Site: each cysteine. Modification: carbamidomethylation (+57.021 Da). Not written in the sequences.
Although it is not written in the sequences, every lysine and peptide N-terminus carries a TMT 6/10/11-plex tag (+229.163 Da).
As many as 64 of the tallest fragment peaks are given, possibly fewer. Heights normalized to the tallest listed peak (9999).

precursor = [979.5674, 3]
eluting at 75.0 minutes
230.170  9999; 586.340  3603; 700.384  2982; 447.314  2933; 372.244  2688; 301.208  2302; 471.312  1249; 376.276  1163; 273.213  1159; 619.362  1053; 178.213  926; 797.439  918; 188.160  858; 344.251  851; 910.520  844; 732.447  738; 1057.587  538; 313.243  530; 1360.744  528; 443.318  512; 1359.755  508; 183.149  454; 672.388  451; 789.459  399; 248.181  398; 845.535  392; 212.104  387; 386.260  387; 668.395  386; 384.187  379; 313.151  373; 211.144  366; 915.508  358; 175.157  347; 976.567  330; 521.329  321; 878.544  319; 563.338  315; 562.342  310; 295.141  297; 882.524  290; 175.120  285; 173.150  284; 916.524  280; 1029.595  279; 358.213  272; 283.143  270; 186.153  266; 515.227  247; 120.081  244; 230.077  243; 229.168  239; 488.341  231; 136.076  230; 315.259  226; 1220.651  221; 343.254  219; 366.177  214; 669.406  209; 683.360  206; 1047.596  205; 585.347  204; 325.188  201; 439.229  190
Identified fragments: 120.081 is imm. F | 136.076 is imm. Y | 183.149 is internal PI-CO | 211.144 is internal PI | 212.104 is internal NP | 230.077 is internal DN | 230.170 is cleaved tag | 273.213 is a1+ | 295.141 is internal PNT-H2O | 301.208 is b1+ | 313.151 is internal PNT | 325.188 is internal NPI | 344.251 is a2+ | 358.213 is y5-NH3++ | 372.244 is b2+ | 376.276 is y1+ | 384.187 is internal PNTA | 443.318 is a3+ | 447.314 is y2+ | 471.312 is b3+ | 515.227 is internal PNTAM | 521.329 is internal YK | 562.342 is y3+ | 586.340 is b4+ | 619.362 is y4+ | 668.395 is internal FYK | 672.388 is a5+ | 683.360 is b5-NH3+ | 700.384 is b5+ | 732.447 is y5+ | 789.459 is b10++ | 797.439 is b6+ | 845.535 is y6+ | 882.524 is a7+ | 910.520 is b7+ | 976.567 is y7+ | 1029.595 is y8-H2O+ | 1057.587 is b8+ | 1220.651 is b9+ | 1359.755 is y11+
Top hit: AAVDNPIFYKPNTAMLLGDAK, probability 0.90
Calculated mass: 2935.6450 Da | Precursor error: +12.0 ppm | Bond coverage: 17 of 20 | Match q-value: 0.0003 | Residues the ladder does not order: P11-A14

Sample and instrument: The sample was taken from Mus musculus. The sample: run type: fraction series; material: soleus muscle. The proteins underwent trypsin digestion. Run on LTQ Orbitrap Elite, fragmented with HCD.